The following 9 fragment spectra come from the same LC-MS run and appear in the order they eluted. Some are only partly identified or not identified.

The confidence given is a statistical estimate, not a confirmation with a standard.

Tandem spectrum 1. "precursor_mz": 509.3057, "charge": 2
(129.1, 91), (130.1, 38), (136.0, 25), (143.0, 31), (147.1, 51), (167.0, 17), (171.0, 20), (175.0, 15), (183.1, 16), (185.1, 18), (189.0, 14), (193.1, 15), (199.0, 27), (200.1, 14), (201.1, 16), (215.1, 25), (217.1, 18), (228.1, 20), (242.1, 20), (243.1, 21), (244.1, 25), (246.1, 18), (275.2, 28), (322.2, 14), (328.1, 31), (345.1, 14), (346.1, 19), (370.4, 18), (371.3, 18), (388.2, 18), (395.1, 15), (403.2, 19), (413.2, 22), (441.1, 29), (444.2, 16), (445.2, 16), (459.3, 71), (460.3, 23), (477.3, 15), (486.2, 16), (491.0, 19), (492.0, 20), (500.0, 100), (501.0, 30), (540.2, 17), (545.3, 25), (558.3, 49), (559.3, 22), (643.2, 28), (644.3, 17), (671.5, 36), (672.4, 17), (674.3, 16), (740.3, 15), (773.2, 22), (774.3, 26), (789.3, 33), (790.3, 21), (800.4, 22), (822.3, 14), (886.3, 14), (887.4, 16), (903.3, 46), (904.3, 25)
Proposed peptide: ESELVALKK via the M+1 peak (0.99)
Mods: none | Molecular formula: C45H81N11O15 | Calculated mass: 1015.5914 Da | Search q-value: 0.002 | Species: Exaiptasia diaphana
Fragment assignments: y1 +K = 147.1 | y2 +K = 275.2 | y3 +L = 388.2 | y4 +A = 459.3 | y6 +LV = 671.5 | y7 +E = 800.4 | y8 +S = 887.4 | b2 +ES = 217.1 | b3 +E = 346.1 | y1-H2O = 129.1 | y3-NH3 = 371.3 | b2-H2O = 199.0 | b3-H2O = 328.1 | b4-H2O = 441.1 | b5-H2O = 540.2 | a2 = 189.0 | y5 or b5 = 558.3 | parent-H2O^2 = 500.0 | y4 isotope = 460.3 | y6 isotope = 672.4

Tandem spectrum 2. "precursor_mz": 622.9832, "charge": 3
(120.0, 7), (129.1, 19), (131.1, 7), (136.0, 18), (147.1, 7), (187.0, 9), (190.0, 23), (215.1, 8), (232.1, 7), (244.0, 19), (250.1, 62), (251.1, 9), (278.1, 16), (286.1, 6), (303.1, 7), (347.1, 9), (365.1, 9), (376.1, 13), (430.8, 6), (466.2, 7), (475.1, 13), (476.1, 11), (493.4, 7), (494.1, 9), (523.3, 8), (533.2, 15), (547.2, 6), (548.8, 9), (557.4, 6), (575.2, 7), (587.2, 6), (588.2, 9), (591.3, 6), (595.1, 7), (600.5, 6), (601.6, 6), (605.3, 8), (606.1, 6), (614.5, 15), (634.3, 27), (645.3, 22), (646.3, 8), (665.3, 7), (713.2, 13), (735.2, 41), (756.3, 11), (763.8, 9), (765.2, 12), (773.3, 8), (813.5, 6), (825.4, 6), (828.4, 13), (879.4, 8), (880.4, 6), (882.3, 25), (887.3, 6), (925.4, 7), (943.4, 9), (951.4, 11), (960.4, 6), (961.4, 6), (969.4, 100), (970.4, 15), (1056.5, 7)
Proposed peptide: TINH(+57.02)LENTNQGLVNDK (0.45); or TINHLE(+57.02)NTNQGLVNDK (0.20); or (+57.02)-TINHLENTNQGLVNDK (0.10); or something else (0.25)
Too few site-determining ions to place the modification firmly.
Fragment assignments (top candidate): y1 +K = 147.1 | y3 +ND = 376.1 | y4 +V = 475.1 | y5 +L = 588.2 | y6 +G = 645.3 | y7 +Q = 773.3 | y8 +N = 887.3 | b2 +TI = 215.1 | b4 +NH(+57.02) = 523.3 | b6 +LE = 765.2 | b7 +N = 879.4 | y1-H2O = 129.1 | y2-H2O = 244.0 | y7-NH3 = 756.3 | a2 = 187.0 | y6 isotope = 646.3

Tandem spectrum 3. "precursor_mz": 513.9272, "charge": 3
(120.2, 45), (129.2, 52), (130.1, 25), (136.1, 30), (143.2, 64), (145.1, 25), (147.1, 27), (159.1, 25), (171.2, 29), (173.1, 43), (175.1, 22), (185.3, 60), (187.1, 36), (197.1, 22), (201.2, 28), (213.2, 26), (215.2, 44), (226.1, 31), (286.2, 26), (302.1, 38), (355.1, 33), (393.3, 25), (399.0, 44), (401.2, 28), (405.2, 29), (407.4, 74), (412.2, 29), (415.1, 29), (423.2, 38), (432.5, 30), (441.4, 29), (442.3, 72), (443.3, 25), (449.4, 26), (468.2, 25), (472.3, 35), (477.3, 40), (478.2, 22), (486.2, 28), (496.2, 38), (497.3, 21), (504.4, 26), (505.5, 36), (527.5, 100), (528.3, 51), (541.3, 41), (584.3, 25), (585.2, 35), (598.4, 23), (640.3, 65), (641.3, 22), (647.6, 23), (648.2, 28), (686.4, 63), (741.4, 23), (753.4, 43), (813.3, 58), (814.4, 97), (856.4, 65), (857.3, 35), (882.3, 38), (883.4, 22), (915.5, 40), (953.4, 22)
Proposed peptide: no confident match

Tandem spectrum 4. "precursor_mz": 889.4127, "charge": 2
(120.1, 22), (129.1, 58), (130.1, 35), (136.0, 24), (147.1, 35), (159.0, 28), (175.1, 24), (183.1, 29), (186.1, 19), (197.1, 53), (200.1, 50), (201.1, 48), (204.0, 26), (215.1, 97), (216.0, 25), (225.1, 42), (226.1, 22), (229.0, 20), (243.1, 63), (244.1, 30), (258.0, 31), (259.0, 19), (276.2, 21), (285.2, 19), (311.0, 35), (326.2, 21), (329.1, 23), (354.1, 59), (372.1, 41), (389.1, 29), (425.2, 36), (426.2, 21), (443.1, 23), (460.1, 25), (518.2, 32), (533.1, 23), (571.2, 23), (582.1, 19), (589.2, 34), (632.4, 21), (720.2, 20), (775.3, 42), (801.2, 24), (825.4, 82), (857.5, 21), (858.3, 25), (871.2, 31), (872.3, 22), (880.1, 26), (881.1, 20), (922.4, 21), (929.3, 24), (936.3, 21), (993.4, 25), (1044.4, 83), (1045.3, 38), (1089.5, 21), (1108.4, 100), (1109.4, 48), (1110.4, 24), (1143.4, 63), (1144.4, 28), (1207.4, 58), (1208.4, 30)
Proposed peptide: ELEAQVDAM(+15.99)E(+57.02)AELEK (0.75); or something else (0.25)
Fragment assignments: y1 +K = 147.1 | y2 +E = 276.2 | y3 +L = 389.1 | y4 +E = 518.2 | y5 +A = 589.2 | y6 +E(+57.02) = 775.3 | y7 +M(+15.99) = 922.4 | y8 +A = 993.4 | y9 +D = 1108.4 | y10 +V = 1207.4 | b2 +EL = 243.1 | b3 +E = 372.1 | b4 +A = 443.1 | b5 +Q = 571.2 | b2-H2O = 225.1 | b3-H2O = 354.1 | b4-H2O = 425.2 | a2 = 215.1 | y9 isotope = 1109.4 | y10 isotope = 1208.4

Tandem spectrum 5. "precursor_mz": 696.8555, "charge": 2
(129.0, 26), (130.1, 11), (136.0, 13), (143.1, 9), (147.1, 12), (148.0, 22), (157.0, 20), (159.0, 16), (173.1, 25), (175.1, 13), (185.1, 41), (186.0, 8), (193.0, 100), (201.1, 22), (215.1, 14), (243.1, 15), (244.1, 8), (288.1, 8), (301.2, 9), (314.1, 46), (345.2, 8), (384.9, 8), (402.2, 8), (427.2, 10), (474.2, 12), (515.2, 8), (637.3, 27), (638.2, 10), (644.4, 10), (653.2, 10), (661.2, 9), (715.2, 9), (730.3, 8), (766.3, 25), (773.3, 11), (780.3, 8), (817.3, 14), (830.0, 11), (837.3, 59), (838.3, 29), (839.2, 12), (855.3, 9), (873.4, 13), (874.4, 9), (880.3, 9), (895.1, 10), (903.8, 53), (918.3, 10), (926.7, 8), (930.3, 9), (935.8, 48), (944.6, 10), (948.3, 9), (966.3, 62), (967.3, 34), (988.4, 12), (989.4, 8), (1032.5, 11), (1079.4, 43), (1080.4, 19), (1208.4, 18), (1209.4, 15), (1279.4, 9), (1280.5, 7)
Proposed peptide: IAELEAEYE(+57.02)IR (0.70); or something else (0.30)
Fragment assignments: y1 +R = 175.1 | y2 +I = 288.1 | y3 +E(+57.02) = 474.2 | y4 +Y = 637.3 | y5 +E = 766.3 | y6 +A = 837.3 | y7 +E = 966.3 | y8 +L = 1079.4 | y9 +E = 1208.4 | y10 +A = 1279.4 | b2 +IA = 185.1 | b3 +E = 314.1 | b4 +L = 427.2 | y7-H2O = 948.3 | a2 or y1-H2O = 157.0 | imm(Y) = 136.0 | y4 isotope = 638.2 | y6 isotope = 838.3 | y7 isotope = 967.3 | y8 isotope = 1080.4 | y9 isotope = 1209.4 | y10 isotope = 1280.5

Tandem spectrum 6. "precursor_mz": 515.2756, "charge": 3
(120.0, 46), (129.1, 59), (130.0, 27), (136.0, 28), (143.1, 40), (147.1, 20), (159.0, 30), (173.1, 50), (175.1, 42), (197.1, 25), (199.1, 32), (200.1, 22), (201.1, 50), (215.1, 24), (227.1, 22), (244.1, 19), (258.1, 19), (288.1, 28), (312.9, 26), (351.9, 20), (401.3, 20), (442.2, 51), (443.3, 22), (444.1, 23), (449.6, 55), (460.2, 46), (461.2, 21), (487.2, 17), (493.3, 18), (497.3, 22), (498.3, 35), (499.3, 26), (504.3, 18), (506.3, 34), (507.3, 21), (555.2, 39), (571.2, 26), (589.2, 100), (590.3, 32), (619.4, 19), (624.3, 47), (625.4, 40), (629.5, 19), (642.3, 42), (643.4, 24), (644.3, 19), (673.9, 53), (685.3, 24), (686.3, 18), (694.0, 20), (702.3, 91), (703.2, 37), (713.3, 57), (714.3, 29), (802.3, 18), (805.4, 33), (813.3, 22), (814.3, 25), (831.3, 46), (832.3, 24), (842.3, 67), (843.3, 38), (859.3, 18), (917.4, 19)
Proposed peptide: RVGELSAELED(+57.02)LR (0.75); or something else (0.25)
Fragment assignments: y1 +R = 175.1 | y2 +L = 288.1 | y3 +D(+57.02) = 460.2 | y4 +E = 589.2 | y5 +L = 702.3 | y5^2 = 351.9 | y6 +E = 831.3 | b4 = 442.2 | b5 +L = 555.2 | b6 +S = 642.3 | b7 +A = 713.3 | b8 +E = 842.3 | y4-H2O = 571.2 | a1 = 129.1 | y4 isotope = 590.3 | b6 isotope = 643.4 | y5 isotope = 703.2 | b7 isotope = 714.3 | y6 isotope = 832.3 | b8 isotope = 843.3

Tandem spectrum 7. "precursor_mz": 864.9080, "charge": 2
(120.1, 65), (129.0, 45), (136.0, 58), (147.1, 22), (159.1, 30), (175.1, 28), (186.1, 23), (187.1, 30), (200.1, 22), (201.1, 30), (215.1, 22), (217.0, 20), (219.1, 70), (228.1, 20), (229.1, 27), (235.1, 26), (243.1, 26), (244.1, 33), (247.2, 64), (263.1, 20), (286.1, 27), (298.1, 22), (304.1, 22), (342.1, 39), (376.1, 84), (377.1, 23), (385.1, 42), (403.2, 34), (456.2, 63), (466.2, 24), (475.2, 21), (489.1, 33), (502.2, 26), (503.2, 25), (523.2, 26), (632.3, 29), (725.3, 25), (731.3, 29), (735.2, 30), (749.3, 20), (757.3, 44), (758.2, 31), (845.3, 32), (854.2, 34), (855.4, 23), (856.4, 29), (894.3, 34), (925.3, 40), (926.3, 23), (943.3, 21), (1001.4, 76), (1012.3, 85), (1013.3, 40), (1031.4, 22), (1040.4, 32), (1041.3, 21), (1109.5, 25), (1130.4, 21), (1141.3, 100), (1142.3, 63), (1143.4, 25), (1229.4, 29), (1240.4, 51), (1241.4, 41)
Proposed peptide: FVEIVESAESD(+57.02)YQR (0.65); or FVEIVESAE(+57.02)SDYQR (0.05); or something else (0.30)
Too few site-determining ions to place the modification firmly.
Fragment assignments (top candidate): y1 +R = 175.1 | y3 +YQ = 466.2 | y5 +SD(+57.02) = 725.3 | y6 +E = 854.2 | y7 +A = 925.3 | y8 +S = 1012.3 | y9 +E = 1141.3 | y10 +V = 1240.4 | b2 +FV = 247.2 | b3 +E = 376.1 | b4 +I = 489.1 | y2-NH3 = 286.1 | b2-H2O = 229.1 | a2 = 219.1 | imm(Y) = 136.0 | b3 isotope = 377.1 | y6 isotope = 855.4 | y7 isotope = 926.3 | y8 isotope = 1013.3 | y9 isotope = 1142.3 | y10 isotope = 1241.4

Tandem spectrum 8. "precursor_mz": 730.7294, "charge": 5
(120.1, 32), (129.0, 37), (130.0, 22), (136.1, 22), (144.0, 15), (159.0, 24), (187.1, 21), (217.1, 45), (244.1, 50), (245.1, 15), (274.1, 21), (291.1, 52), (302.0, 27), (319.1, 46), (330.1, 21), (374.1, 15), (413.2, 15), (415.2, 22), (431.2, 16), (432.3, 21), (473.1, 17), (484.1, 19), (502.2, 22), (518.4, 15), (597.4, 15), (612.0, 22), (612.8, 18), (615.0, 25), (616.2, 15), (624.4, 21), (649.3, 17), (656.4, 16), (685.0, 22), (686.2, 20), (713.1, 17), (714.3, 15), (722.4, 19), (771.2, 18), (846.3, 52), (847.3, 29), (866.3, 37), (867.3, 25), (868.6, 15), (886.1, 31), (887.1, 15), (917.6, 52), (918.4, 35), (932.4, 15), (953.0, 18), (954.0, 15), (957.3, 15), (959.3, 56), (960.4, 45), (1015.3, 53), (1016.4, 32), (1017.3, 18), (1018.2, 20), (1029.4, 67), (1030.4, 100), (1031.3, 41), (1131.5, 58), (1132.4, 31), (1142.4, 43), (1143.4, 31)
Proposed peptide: KPEDWDDEIDGEWEAPM(+15.99)IDNPDYKGEWKPK via the M+1 peak (0.98)
Mods: oxidation on M17 | Molecular formula: C163H230N38O56S | Calculated mass: 3647.6039 Da | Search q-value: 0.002 | Species: Exaiptasia diaphana
Fragment assignments: y2 +PK = 244.1 | y8^2 = 518.4 | y10^2 +PD = 624.4 | y15^2 = 917.6 | y15^3 = 612.0 | y16^2 +A = 953.0 | b5 = 656.4 | b6 +D = 771.2 | b7 +D = 886.1 | b8 +E = 1015.3 | b16^2 = 957.3 | b17^2 +M(+15.99) = 1030.4 | y1-H2O = 129.0 | imm(Y) = 136.1 | imm(W) = 159.0 | b7 isotope = 887.1 | b8 isotope = 1016.4

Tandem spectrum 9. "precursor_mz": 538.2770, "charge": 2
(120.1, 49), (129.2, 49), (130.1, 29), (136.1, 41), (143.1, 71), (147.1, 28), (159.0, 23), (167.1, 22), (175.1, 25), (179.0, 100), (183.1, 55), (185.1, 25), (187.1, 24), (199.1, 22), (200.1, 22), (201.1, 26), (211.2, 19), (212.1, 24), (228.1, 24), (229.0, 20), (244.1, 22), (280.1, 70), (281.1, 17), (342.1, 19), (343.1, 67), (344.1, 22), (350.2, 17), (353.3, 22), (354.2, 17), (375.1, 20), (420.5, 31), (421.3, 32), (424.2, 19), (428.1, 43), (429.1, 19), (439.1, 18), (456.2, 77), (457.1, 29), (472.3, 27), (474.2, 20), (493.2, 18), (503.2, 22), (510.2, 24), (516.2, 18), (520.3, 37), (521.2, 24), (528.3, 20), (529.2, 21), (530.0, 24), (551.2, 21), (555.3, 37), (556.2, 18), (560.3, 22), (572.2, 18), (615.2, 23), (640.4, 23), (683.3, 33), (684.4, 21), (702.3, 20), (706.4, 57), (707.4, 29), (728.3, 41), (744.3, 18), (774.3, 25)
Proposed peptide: (+57.02)-LGDIVQLTC(+57.02) (0.70); or something else (0.30)
Fragment assignments: y1 +C(+57.02) = 179.0 | y2 +T = 280.1 | y4 +QL = 521.2 | b2 +(+57.02)-LG = 228.1 | b3 +D = 343.1 | b4 +I = 456.2 | b5 +V = 555.3 | b6 +Q = 683.3 | y3-H2O = 375.1 | y4-H2O = 503.2 | a1 = 143.1 | a2 = 200.1 | parent-H2O^2 = 529.2 | b4 isotope = 457.1 | b5 isotope = 556.2

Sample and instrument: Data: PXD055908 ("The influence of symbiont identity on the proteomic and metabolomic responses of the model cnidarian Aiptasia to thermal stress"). The analysed material came from Exaiptasia diaphana. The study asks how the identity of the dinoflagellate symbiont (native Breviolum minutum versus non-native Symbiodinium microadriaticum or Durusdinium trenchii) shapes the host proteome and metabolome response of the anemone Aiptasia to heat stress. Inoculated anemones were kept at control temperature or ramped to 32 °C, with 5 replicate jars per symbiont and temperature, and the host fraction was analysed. Recorded for this sample: material: host tissue fraction (symbionts removed). Proteolysis was carried out with trypsin. The mass spectrometer used was Orbitrap Fusion Lumos, with HCD as the fragmentation method. The fragment scans are low resolution (about ±0.5 m/z).